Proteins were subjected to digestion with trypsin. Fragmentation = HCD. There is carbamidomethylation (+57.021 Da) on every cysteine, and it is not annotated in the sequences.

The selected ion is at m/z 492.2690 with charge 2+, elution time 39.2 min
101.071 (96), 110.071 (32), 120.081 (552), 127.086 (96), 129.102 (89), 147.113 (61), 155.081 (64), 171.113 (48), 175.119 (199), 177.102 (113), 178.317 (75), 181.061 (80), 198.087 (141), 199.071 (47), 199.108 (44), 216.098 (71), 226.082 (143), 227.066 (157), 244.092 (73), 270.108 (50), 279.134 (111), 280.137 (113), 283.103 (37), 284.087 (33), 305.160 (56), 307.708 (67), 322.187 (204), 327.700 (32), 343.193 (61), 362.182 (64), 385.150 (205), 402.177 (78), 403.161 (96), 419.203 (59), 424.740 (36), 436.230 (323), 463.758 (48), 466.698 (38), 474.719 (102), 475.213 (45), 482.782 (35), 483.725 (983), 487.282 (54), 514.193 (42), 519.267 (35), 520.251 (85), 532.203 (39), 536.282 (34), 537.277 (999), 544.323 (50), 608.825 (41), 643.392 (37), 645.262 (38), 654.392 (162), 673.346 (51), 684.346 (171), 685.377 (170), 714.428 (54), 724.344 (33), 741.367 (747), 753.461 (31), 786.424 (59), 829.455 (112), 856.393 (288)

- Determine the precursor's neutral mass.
  982.523 Da, calculated as (m/z − 1.00728) × 2.

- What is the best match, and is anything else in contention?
  GPDAVHLFK
ID confidence: 0.99

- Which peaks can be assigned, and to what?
  147.113: y1
544.323: y4
643.392: y5
714.428: y6
829.455: y7
463.758: y8++
155.081: b2
270.108: b3
129.102: y1-H2O
280.137: b6-H2O++
127.086: a2
110.071: imm. H
120.081: imm. F
Likely co-fragmented peptide: QDGFTNFR (2+, m/z 492.73): y1 175.119, b2 244.092, y2 322.187, y3 436.230, y4 537.277, y5 684.346, y6 741.367, y7 856.393